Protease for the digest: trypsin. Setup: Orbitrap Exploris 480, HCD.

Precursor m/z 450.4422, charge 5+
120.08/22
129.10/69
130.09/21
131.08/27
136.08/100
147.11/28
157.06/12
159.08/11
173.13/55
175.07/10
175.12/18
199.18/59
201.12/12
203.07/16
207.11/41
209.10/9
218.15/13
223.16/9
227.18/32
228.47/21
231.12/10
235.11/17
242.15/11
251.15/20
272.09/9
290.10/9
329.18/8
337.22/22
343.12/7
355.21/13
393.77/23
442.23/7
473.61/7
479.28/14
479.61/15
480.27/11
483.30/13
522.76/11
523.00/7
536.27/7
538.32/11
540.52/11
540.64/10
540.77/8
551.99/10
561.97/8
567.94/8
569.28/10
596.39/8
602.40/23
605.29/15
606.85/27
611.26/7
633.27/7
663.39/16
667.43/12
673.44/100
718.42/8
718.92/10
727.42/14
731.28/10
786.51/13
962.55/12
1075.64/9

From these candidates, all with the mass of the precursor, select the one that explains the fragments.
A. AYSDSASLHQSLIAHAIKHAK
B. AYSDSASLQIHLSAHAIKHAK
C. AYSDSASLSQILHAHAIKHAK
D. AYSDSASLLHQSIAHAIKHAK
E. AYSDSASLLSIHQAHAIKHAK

AYSDSASLQIHLSAHAIKHAK (B).

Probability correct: 99%
Annotation:
147.11,y1+
218.15,y2+
355.21,y3+
483.30,y4+
242.15,y4++
596.39,y5+
667.43,y6+
962.55,y9+
1075.64,y10+
538.32,y10++
606.85,y11++
663.39,y12++
727.42,y13++
551.99,y15+++
235.11,b2+
129.10,y1-H2O+
130.09,y1-NH3+
201.12,y2-NH3+
718.42,y13-H2O++
718.92,y13-NH3++
207.11,a2+
272.09,int(SDS-H2O)
290.10,int(SDS)
329.18,int(SLQ)
136.08,Imm-Y